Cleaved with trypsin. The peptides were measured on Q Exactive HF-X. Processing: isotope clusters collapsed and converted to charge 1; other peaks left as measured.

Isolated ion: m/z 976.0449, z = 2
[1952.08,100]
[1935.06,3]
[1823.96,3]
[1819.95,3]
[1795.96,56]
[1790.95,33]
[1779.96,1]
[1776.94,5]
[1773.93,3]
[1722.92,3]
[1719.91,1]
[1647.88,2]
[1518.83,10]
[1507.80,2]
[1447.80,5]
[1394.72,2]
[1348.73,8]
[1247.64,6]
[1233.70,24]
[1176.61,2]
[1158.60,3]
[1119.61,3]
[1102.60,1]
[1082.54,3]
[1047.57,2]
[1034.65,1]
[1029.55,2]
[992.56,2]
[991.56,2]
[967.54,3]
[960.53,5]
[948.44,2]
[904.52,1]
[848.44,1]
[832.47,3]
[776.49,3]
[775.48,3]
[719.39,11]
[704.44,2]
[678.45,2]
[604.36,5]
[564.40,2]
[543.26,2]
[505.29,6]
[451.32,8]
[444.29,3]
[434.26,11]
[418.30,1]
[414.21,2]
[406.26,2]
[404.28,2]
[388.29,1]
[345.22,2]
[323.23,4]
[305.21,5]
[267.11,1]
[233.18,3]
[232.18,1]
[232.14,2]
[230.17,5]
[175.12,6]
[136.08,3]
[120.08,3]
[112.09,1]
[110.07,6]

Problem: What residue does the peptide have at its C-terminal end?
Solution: That is arginine (R).

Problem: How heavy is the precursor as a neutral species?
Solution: Neutral mass: 1950.075 Da; formula: (m/z − 1.00728) × 2.

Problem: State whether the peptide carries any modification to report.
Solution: Yes, the peptide has a TMTpro tag on the N-terminus.

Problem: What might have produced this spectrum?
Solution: [+304.2071]-EAVDLQSEAFIVIGR (confidence 99%)

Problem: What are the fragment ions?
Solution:
ion	m/z
R-NH3 immonium	112.09
F immonium	120.08
y1	175.12
y2	232.14
cleaved tag	305.21
y3	345.22
a1	406.26
b1	434.26
y4	444.29
b2	505.29
b3	604.36
y6	704.44
b4	719.39
y7	775.48
b5	832.47
y8	904.52
b6	960.53
precursor-NH3^2	967.54
y9	991.56
y9 M+1	992.56
b7-H2O	1029.55
b7	1047.57
y10-NH3	1102.60
y10	1119.61
b8-H2O	1158.60
b8	1176.61
b9	1247.64
b10	1394.72
b11	1507.80

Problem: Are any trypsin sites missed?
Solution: None present.